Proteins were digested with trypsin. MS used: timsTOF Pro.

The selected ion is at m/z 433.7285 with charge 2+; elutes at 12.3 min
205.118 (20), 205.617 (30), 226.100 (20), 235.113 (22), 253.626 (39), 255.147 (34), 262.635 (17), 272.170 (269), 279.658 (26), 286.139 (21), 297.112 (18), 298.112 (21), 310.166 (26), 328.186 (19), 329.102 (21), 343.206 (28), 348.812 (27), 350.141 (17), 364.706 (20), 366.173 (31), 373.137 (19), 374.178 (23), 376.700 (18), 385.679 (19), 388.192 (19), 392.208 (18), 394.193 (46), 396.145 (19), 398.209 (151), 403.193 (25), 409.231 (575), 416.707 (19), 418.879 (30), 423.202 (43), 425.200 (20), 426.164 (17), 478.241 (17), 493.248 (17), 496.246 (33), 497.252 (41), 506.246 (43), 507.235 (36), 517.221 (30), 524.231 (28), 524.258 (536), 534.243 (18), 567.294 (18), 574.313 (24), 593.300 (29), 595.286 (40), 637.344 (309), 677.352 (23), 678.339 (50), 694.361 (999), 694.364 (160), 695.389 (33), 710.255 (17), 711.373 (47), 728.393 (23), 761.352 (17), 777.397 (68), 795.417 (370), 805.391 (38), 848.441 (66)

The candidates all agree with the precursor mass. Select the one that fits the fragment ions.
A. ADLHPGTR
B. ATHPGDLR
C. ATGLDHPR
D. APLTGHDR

ATGLDHPR, option C.

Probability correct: 0.99
Identified fragments: 272.170: y2, 409.231: y3, 524.258: y4, 262.635: y4++, 637.344: y5, 694.364: y6, 795.417: y7, 398.209: y7++, 595.286: b6, 255.147: y2-NH3, 392.208: y3-NH3, 506.246: y4-H2O, 507.235: y4-NH3, 253.626: y4-H2O++, 310.166: y5-H2O++, 777.397: y7-H2O, 286.139: internal GLD, 423.202: internal GLDH